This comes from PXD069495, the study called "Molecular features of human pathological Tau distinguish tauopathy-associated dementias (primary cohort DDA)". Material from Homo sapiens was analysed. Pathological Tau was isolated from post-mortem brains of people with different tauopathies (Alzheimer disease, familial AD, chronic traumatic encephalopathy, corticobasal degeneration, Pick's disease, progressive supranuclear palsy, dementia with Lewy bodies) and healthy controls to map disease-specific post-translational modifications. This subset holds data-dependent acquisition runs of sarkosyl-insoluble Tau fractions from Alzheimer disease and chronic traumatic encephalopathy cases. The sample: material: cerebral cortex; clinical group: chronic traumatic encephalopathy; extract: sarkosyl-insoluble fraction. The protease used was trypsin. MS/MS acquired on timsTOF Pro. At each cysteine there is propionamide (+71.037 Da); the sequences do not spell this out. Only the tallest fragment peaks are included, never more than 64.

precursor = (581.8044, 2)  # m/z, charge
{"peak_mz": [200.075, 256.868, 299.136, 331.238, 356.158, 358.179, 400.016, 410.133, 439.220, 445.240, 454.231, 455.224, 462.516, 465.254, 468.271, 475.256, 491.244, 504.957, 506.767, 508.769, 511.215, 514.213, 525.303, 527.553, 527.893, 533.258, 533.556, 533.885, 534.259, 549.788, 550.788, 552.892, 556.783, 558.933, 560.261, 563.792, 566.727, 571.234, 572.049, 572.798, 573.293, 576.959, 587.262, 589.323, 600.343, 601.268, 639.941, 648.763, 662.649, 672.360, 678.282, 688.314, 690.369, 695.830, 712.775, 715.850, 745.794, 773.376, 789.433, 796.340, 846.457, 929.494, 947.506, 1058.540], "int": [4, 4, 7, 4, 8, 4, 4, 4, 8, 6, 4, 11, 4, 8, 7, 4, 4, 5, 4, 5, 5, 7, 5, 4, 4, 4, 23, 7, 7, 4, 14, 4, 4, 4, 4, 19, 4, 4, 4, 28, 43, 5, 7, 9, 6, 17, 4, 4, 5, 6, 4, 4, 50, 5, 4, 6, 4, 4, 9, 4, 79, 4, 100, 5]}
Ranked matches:
- NTTGVTEEALK 99%
Modifications: none
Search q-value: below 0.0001
Residues whose order the peaks leave open: N1-T2, A9-K11
Fragment assignments: 299.136 is b3-H2O; 331.238 is y3; 356.158 is b4-H2O; 455.224 is b5-H2O; 465.254 is y9-H2O++; 572.798 is precursor-H2O++; 573.293 is precursor-NH3++; 589.323 is y5; 672.360 is y6-H2O; 690.369 is y6; 789.433 is y7; 846.457 is y8; 929.494 is y9-H2O; 947.506 is y9